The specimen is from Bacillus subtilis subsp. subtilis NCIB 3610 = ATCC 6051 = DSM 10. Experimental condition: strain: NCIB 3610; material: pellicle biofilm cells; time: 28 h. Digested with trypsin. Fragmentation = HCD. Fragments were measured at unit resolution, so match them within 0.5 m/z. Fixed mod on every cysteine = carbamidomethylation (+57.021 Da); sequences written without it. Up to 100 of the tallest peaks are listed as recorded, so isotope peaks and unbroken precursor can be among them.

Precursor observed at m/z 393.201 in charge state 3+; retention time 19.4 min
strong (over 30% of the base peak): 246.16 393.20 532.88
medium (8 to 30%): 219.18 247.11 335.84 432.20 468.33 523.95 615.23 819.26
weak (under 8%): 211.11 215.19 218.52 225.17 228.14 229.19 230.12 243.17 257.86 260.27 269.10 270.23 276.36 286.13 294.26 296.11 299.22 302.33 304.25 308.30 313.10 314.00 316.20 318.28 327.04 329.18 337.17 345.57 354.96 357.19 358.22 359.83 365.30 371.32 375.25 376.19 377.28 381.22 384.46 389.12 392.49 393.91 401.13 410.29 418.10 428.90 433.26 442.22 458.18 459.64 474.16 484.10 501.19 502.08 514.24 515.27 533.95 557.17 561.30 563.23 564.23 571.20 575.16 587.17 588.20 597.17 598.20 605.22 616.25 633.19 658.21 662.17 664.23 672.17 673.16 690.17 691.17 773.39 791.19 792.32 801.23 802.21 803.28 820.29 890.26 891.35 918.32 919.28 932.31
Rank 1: IERDTMGEVK
How sure: almost certain, 99%
Modified residues: none | Share of listed intensity explained: 33% | Cleavages seen: 7 of 9 | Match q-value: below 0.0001 | Protein match: Fumarate hydratase class II (fumC, P07343)
Ion assignments: b2 at 243.17; y2 at 246.16; y3-18 at 357.19; y3 at 375.25; y4 at 432.20; y4 M+1 at 433.26; y8^2 at 468.33; b4 at 514.24; b4 M+1 at 515.27; y9-18^2 at 523.95; y9^2 at 532.88; y5 at 563.23; y5 M+1 at 564.23; b5 at 615.23; b5 M+1 at 616.25; y6 at 664.23; b7 at 803.28; b8 at 932.31